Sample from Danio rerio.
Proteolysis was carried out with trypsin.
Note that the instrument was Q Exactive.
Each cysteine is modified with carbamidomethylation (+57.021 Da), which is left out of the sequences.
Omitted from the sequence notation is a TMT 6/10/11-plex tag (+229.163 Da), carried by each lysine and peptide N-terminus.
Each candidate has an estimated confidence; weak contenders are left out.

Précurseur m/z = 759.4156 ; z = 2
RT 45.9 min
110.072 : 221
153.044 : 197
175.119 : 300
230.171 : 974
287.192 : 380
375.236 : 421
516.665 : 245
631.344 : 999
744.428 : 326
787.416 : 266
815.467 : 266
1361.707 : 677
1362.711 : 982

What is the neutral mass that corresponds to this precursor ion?
Result 1516.817 Da; calc: (m/z − 1.00728) × 2.

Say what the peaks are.
175.119 -> y1 +R; 375.236 -> y3 +SL; 287.192 -> b1 +G; 631.344 -> b4 +LCA; 744.428 -> b5 +I; 815.467 -> b6 +A; 230.171 -> whole tag

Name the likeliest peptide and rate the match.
{"GLCAIAQAESLR": "99%"}

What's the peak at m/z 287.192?
Ion: b1. m/z: 287.192. Corresponds to the first residue (G), charge 1+.

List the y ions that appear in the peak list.
y1 and y3.